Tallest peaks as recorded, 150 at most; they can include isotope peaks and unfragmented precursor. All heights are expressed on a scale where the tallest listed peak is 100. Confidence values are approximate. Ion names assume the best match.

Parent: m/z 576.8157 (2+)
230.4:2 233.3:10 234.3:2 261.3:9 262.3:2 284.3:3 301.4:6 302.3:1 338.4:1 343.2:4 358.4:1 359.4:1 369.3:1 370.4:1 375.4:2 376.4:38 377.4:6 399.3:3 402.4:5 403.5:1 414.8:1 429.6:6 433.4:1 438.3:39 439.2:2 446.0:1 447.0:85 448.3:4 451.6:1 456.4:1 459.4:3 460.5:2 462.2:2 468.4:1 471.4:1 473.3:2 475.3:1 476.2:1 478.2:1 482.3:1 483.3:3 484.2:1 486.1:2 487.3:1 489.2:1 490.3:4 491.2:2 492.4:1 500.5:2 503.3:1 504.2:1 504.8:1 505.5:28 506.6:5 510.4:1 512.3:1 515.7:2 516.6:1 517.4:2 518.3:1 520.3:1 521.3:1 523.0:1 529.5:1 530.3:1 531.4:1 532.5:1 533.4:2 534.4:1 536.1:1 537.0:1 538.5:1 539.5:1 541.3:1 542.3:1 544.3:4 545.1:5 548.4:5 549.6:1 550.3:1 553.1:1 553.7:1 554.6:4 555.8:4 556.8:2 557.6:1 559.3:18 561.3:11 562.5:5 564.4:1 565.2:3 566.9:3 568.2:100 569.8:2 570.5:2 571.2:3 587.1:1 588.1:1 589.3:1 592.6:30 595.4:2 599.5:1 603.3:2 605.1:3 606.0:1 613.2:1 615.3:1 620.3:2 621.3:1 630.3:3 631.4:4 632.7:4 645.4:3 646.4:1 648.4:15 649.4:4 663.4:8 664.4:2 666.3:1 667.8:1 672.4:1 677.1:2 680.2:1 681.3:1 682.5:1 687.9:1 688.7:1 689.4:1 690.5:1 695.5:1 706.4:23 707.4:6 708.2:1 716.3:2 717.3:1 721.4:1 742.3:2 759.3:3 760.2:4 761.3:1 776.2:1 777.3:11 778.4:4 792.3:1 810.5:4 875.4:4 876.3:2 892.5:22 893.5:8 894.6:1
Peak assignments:
| m/z | ion |
|---|---|
| 376.4 | y1 |
| 505.5 | y2 |
| 592.6 | y3 |
| 706.4 | y4 |
| 892.5 | y5 |
| 447.0 | y5 2+ |
| 261.3 | b2 |
| 561.3 | b4 |
| 648.4 | b5 |
| 777.3 | b6 |
| 544.3 | b4-NH3 |
| 630.3 | b5-H2O |
| 631.4 | b5-NH3 |
| 233.3 | a2 |
| 568.2 | prec-H2O 2+ |
| 377.4 | y1 13C |
| 506.6 | y2 13C |
| 562.5 | b4 13C |
| 649.4 | b5 13C |
| 707.4 | y4 13C |
| 778.4 | b6 13C |
| 893.5 | y5 13C |
Shortlist:
1) FIWNSEK(tmt), 99%
Monoisotopic mass: 1151.6178 Da
Mass error: -0.8 ppm
Explained intensity: 60%
Backbone bonds with an ion: 5 of 6
Source protein: Sodium/potassium-transporting ATPase subunit beta-1 (Atp1b1, P14094)
Protein positions: 15-21

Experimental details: In terms of species, the sample is from Mus musculus. The sample: strain: C2C12; material: myoblast cells; treatment: APEX-galectin-1 proximity labeling; extract: streptavidin enrichment of biotinylated proteins. The protein sample was treated with trypsin for digestion. Instrument: Orbitrap Fusion; fragmentation: CID. Fragment m/z values are accurate only to about 0.5.